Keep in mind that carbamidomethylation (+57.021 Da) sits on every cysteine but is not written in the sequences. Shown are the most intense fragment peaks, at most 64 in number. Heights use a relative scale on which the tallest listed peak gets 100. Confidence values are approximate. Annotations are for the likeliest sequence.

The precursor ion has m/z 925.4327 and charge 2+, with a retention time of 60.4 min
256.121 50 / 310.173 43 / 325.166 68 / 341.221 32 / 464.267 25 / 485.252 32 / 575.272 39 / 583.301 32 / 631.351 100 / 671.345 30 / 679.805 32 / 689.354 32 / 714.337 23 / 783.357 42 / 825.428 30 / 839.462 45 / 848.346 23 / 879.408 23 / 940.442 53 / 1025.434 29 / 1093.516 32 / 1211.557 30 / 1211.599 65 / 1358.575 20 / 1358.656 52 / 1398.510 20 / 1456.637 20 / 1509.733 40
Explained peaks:
310.173,y2 +YK
583.301,y4 +CI
825.428,y6 +EI
940.442,y7 +D
1211.557,y10 +GDV
1358.656,y11 +F
679.805,y11 2+
Possible peptides:
1. IGASYFGDVDEICIYK (confidence 0.90)
PTMs: only the fixed ones; Formula: C84H124N18O27S; Precursor error: -5.2 ppm; Intensity explained: 26%; Cleavages seen: 6 of 15; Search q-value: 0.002; Neutral mass: 1848.851 Da; Residues the ladder does not order: I1-Y5, G7-V9, E11-I12, C13-I14, Y15-K16

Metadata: Digestion enzyme: trypsin.